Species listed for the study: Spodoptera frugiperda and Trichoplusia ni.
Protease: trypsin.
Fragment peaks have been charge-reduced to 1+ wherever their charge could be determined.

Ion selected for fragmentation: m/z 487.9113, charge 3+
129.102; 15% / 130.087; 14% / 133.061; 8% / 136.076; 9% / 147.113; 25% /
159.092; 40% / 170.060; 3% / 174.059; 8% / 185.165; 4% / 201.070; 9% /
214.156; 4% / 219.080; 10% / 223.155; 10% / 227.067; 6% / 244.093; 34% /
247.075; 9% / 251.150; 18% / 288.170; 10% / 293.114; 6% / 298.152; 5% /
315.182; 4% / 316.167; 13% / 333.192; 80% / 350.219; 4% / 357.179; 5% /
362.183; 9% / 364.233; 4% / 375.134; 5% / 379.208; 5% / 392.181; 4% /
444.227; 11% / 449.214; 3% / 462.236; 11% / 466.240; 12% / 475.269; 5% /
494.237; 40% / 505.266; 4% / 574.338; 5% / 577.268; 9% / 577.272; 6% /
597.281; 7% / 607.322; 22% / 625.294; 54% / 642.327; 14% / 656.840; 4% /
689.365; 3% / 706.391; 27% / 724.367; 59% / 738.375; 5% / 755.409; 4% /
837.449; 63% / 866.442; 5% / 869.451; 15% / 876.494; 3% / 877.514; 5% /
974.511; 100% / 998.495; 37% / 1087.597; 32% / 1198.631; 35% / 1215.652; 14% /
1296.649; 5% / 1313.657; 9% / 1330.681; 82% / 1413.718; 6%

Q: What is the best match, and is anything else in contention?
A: MDQLHIVYEWK (99%)

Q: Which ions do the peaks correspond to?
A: y1 147.113, y2 333.192, y3 462.236, y4 625.294, y5 724.367, y6 837.449, y7 974.511, y8 1087.597, y9 1215.652, y10 1330.681, b2 247.075, b3 375.134, y1-H2O 129.102, y1-NH3 130.087, y2-H2O 315.182, y2-NH3 316.167, y3-H2O 444.227, y9-NH3 1198.631, y10-NH3 1313.657, y10-H2O^2 656.840, a2 219.080, int LH-CO 223.155, int DQ 244.093, int LH 251.150, int YE 293.114, int HIV 350.219, int DQL 357.179, int LHI 364.233, int QLH 379.208, int VYE 392.181, int DQLH 494.237, int IVYE 505.266, immonium Y 136.076, immonium W 159.092

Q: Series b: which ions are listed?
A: b2 and b3.

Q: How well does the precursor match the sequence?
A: A theoretical m/z of 487.9114 puts the error at -0.1 ppm.

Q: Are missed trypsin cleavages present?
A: Count: 0.